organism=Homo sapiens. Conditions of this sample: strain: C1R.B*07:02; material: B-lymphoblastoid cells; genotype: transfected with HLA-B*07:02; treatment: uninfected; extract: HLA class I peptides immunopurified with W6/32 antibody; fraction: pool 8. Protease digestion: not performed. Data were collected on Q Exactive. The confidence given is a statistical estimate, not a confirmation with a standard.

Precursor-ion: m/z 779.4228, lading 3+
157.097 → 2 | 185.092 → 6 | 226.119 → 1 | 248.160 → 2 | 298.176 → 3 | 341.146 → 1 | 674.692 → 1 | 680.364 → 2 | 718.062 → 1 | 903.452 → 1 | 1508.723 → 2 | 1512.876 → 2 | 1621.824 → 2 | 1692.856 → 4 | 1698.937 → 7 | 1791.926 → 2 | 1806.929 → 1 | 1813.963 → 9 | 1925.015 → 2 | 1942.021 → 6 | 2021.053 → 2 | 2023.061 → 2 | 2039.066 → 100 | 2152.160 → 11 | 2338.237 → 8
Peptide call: SPLPQDGELTPRTGEINIAVTK
Estimated confidence: very likely, 90%
Elemental formula: C101H170N28O35
Share of listed intensity explained: 87%
Bonds covered: 8 of 21
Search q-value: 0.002
Protein: E3 ubiquitin-protein ligase RNF130 (RNF130, Q86XS8)
Location: 363-384
Order not fixed by the main ion series: S1-P2, G7-E8, L9-N17, I18-V20, T21-K22
Fragment matches: [(248.160, "y2"), (1512.876, "y14"), (1698.937, "y16"), (1813.963, "y17"), (1942.021, "y18"), (2039.066, "y19"), (680.364, "y19+++"), (2152.160, "y20"), (718.062, "y20+++"), (185.092, "b2"), (298.176, "b3"), (903.452, "b17++"), (2021.053, "y19-H2O"), (157.097, "a2"), (226.119, "int(PQ)"), (341.146, "int(PQD)")]